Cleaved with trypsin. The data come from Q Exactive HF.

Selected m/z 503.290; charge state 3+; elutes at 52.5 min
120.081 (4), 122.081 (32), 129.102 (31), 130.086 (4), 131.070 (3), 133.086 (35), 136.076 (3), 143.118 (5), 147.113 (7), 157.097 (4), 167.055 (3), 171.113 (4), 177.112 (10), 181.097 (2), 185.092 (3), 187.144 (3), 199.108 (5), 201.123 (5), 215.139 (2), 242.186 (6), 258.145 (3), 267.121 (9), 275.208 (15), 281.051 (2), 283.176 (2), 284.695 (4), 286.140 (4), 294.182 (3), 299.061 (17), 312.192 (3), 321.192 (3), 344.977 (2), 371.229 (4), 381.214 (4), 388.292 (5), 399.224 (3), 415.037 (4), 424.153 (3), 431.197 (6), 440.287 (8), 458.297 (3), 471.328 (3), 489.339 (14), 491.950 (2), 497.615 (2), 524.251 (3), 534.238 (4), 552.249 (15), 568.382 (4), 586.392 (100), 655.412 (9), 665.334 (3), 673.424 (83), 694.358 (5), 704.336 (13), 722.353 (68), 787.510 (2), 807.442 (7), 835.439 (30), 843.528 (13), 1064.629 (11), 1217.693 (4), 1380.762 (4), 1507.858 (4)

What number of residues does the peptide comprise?
Length: 13 residues.

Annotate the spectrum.
y1-H2O 129.102 | y1-NH3 130.086 | imm Y 136.076 | int LG-CO 143.118 | y1 147.113 | int SP-CO 157.097 | int LG 171.113 | int PT-H2O 181.097 | int SP 185.092 | int TI-CO 187.144 | int PT 199.108 | int IS 201.123 | int TI 215.139 | int IK 242.186 | int GIS 258.145 | y2 275.208 | y5-H2O^2 284.695 | int SPT 286.140 | int PTI-H2O 294.182 | int PTI 312.192 | int LGIS 371.229 | y3 388.292 | int ISPT 399.224 | int YME 424.153 | int MELG 431.197 | int PTIK 440.287 | y4-H2O 471.328 | y4 489.339 | p-NH3^3 497.615 | a4 524.251 | b4-H2O 534.238 | b4 552.249 | y5-H2O 568.382 | y5 586.392 | y6-H2O 655.412 | b5 665.334 | y6 673.424 | a6 694.358 | b6-H2O 704.336 | b6 722.353 | a7 807.442 | b7 835.439 | y8 843.528 | p 1507.858

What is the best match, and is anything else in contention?
KYMELGISPTIKK
Estimated confidence: 0.99